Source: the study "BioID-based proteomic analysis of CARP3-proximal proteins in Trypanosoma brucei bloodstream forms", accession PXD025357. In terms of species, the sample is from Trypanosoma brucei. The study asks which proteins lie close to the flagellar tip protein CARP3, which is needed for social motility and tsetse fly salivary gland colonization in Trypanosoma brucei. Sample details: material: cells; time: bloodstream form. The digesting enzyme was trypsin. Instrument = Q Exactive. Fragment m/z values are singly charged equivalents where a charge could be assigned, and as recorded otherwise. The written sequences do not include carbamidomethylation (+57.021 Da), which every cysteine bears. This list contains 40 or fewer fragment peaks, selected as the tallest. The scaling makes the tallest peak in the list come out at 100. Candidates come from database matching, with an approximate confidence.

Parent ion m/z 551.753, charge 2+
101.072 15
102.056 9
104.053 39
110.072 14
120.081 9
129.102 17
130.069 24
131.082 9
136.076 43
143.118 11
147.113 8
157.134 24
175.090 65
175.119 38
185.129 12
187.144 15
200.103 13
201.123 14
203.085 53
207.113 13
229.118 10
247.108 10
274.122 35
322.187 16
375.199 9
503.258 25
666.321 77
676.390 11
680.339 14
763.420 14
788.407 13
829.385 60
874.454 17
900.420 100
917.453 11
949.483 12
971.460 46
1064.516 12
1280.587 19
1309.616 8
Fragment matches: 900.420 y7 | 666.321 y5 | 175.090 a2 | 829.385 y6 | 203.085 b2 | 971.460 y8 | 136.076 imm(Y) | 104.053 imm(M) | 175.119 y1 | 274.122 b3 | 503.258 y4 | 101.072 imm(Q) | 200.103 internal QA | 375.199 y3 | 102.056 imm(E)
Peptide: MAAYYQAER
Confidence: 99%
Chemical formula: C48H71N13O15S
Explained intensity: 65%
Cleavages seen: 7 of 8
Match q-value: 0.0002
Protein: Translation elongation factor 1-beta, putative (Tb10.70.1100, Q38B20)
Taxon: Trypanosoma brucei
Neutral mass: 1101.491 Da